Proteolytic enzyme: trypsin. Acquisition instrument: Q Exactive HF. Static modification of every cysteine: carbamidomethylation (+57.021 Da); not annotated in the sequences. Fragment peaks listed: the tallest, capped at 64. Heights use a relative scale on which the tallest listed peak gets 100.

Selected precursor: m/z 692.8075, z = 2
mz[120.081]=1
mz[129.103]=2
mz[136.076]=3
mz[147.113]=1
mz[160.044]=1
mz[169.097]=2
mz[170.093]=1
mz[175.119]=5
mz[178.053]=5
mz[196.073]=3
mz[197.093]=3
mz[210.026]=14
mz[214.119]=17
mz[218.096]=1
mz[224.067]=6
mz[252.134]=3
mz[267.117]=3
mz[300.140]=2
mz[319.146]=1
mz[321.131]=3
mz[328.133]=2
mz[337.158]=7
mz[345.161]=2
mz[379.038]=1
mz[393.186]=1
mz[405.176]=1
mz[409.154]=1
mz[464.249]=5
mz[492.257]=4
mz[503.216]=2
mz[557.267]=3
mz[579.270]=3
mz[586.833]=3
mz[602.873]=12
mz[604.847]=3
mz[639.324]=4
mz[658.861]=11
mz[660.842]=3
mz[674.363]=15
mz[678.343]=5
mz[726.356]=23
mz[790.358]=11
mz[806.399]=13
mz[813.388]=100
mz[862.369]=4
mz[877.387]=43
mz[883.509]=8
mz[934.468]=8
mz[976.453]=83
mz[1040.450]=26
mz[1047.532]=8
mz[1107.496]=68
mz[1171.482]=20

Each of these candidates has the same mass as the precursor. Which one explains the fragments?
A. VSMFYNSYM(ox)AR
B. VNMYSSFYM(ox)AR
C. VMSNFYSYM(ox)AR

Which one? B, VNMYSSFYM(ox)AR. Compare the matched b and y ions: 2 for A, 8 for B and 3 for C.

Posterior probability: 99%
Labelled peaks: 813.39 y7-CH4SO, 976.45 y8-CH4SO, 1107.50 y9-CH4SO, 877.39 y7, 1040.45 y8, 726.36 y6-CH4SO, 1171.48 y9, 214.12 b2, 790.36 y6, 175.12 y1, 639.32 y5-CH4SO, 492.26 y4-CH4SO, 197.09 b2-NH3, 136.08 imm(Y), 345.16 b3, 328.13 b3-NH3, 409.15 NMY internal, 393.19 y3, 120.08 imm(F)